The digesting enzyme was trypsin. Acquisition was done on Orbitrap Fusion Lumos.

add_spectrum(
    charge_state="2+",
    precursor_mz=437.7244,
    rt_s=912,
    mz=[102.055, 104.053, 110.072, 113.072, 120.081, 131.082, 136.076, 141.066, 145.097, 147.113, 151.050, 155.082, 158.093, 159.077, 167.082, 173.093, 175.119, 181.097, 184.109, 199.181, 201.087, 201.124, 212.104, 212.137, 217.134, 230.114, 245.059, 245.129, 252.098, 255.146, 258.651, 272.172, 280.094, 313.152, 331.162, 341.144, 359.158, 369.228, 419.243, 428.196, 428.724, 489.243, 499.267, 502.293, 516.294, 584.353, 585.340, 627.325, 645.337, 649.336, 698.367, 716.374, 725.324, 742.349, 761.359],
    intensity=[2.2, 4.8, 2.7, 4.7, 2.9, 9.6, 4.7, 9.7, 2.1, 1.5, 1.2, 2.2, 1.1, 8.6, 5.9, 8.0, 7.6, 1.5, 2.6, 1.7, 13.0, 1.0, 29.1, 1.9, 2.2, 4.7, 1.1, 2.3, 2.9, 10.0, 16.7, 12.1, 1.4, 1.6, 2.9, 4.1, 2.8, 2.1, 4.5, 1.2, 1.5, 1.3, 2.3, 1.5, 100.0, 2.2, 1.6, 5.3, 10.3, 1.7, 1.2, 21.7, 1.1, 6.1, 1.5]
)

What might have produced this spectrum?
GTAEPFPR [99%]

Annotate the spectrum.
imm(E) 102.055
imm(F) 120.081
a2 131.082
b2-18 141.066
internal-TA-28 145.097
internal-TA-18 155.082
y1-17 158.093
b2 159.077
internal-TA 173.093
y1 175.119
internal-AE 201.087
b3-18 212.104
internal-PF-28 217.134
b3 230.114
internal-PF 245.129
y2-17 255.146
y4^2+ 258.651
y2 272.172
a4 331.162
b4-18 341.144
b4 359.158
y3 419.243
precursor-18^2+ 428.724
y4-17 499.267
y4 516.294
y5-18 627.325
y5 645.337
y6-18 698.367
y6 716.374

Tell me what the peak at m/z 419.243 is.
m/z 419.243 is identified as y3, representing the last 3 residues (FPR), charge 1+.

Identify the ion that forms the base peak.
What appears at m/z 516.294 is y4, namely the last 4 residues (PFPR), charge 1+.

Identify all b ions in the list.
b2, b3 and b4.